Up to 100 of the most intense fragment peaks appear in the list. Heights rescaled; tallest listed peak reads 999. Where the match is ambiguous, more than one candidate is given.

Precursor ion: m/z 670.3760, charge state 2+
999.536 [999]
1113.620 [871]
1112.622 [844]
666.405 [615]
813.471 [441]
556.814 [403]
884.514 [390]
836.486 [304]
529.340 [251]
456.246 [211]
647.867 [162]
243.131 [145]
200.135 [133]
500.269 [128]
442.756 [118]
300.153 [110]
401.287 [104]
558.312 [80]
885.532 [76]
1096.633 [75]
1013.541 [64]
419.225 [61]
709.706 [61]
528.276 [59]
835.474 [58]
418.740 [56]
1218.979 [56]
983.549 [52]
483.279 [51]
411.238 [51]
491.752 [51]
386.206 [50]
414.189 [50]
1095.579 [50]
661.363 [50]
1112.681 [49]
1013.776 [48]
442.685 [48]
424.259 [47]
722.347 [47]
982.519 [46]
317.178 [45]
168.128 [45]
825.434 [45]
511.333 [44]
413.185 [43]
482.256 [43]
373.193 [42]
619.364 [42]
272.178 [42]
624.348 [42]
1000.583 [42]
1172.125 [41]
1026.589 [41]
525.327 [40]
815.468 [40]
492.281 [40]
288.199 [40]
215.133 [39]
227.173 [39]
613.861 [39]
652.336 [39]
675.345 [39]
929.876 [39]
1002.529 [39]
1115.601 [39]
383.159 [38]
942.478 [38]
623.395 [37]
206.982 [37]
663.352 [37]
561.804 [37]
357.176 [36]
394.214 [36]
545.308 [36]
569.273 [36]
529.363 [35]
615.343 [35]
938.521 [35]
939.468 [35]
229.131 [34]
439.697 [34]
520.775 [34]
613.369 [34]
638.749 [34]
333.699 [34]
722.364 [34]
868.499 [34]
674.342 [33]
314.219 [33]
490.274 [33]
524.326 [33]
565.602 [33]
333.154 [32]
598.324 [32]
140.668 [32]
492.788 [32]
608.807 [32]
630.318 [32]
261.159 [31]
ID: (+57.02)-GIIDAFHQIIR
ID confidence: likely, 70%
Fragment assignments: 999.536 is y8; 1113.620 is y9 iso1; 1112.622 is y9; 666.405 is y5; 813.471 is y6; 556.814 is y9 2+; 884.514 is y7; 529.340 is y4; 456.246 is b4; 500.269 is y8 2+; 442.756 is y7 2+; 300.153 is int(IDA); 401.287 is y3; 491.752 is y8-NH3 2+; 661.363 is precursor-H2O 2+; 982.519 is y8-NH3; 511.333 is y4-H2O; 288.199 is y2; 227.173 is int(II); 939.468 is b8; 674.342 is b6

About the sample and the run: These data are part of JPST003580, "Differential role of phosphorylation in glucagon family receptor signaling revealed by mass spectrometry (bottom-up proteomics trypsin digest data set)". The biological source of the sample is Homo sapiens. Recorded for this sample: strain: FreeStyle 293-F; material: cells; treatment: biotinylated GCGR agonist; dose: 1 µM; time: 10 min. Digest: trypsin.